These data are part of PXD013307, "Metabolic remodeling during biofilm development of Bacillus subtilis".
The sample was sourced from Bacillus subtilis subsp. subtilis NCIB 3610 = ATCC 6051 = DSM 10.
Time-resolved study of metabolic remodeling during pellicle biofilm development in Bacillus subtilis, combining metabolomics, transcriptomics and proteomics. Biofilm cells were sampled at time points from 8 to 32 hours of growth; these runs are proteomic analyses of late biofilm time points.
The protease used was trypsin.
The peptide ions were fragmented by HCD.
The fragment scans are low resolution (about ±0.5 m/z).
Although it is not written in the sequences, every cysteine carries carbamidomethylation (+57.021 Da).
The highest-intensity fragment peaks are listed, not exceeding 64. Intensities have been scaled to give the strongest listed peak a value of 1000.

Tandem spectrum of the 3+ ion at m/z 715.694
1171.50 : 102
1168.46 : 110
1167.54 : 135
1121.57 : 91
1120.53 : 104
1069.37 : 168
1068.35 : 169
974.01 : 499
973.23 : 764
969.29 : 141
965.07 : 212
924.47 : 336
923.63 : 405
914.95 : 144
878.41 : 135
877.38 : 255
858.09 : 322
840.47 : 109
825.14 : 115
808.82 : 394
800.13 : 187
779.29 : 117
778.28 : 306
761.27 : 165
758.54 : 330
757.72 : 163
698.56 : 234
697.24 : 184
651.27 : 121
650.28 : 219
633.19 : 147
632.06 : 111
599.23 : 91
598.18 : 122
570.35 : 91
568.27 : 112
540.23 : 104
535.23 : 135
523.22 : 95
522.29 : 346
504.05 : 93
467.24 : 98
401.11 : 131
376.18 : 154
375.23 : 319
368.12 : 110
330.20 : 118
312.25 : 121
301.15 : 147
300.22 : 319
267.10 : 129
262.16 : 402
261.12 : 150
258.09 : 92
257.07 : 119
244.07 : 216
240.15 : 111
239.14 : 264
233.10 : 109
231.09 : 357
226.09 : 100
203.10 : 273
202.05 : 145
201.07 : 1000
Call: TVVMVTHEQNEVQQFLDK
ID confidence: very high
Mods: none
Formula: C93H149N25O31S
Monoisotopic mass: 2144.0572 Da
Explained intensity: 46%
Order taken from the database: T1-V2, H7-Q9, D17-K18
Matched peaks: b(2) = 201.07 | y(2)-H2O = 244.07 | y(2) = 262.16 | b(3) = 300.22 | y(3) = 375.23 | y(4) = 522.29 | y(4) M+1 = 523.22 | b(10) 2+ = 570.35 | y(5) = 650.28 | y(5) M+1 = 651.27 | y(12) 2+ = 757.72 | y(6) = 778.28 | y(6) M+1 = 779.29 | y(13) 2+ = 808.82 | y(14) 2+ = 858.09 | y(7) = 877.38 | y(7) M+1 = 878.41 | y(15) 2+ = 923.63 | y(16) 2+ = 973.23 | y(9) = 1120.53